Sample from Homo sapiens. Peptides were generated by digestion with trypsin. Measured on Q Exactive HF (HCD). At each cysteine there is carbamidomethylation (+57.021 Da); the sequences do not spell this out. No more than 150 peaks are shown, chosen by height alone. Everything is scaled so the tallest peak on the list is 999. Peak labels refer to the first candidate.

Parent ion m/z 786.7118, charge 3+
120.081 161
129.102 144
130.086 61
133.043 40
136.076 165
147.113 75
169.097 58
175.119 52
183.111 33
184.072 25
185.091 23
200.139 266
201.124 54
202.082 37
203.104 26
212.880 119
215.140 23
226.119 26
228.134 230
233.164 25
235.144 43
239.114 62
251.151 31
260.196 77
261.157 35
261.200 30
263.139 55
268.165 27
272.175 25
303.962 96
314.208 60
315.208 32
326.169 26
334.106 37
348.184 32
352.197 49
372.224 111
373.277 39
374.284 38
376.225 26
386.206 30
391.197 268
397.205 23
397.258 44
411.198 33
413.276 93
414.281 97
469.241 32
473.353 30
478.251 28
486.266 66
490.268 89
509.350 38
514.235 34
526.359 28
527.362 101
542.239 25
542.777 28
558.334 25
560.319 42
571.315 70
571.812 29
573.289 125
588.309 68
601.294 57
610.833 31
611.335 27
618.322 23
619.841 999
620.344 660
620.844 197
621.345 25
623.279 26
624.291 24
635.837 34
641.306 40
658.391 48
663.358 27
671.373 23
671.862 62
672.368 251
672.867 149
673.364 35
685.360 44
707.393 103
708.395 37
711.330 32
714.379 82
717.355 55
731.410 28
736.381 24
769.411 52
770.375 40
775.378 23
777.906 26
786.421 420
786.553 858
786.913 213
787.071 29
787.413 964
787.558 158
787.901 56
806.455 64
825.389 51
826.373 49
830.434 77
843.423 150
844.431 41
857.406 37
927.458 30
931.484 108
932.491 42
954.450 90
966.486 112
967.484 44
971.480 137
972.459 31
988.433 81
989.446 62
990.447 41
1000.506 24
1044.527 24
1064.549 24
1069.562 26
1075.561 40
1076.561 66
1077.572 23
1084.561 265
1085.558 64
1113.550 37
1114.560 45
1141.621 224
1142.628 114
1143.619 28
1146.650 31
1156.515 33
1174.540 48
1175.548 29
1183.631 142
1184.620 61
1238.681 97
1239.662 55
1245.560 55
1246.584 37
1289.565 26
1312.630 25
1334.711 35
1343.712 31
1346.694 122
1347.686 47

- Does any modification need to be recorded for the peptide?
  No modifications to list.

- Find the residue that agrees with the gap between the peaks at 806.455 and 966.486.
  A difference of 160.031 is observed; it matches cysteine (C) with carbamidomethylation, residue mass 160.031.

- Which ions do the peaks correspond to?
  120.081  immonium F
129.102  y1-H2O
130.086  y1-NH3
133.043  immonium C(cam)
136.076  immonium Y
147.113  y1
185.091  b2-H2O
203.104  b2
260.196  y2
261.200  y2 13C
397.258  y3
514.235  b10-H2O(2+)
560.319  y4
623.279  b12(2+)
707.393  y5
708.395  y5 13C
770.375  b7
806.455  y6
826.373  b15(2+)
857.406  b8
966.486  y7
967.484  y7 13C
1113.550  y8
1114.560  y8 13C
1156.515  b11-H2O
1174.540  b11
1175.548  b11 13C
1245.560  b12

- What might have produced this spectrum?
  1) TTDTTHLSSTEAFCVFYHLK, almost certain, 99%
Apparently also in the isolation window: NIYVLQELDNPGAK/2 at m/z 787.42, with b2 228.134, y4 372.224, b3 391.197, y5 486.266, b4 490.268, y6 601.294, y7 714.379, b6 731.410, y8 843.423, y9 971.480, y10 1084.561, y11 1183.631, y12 1346.694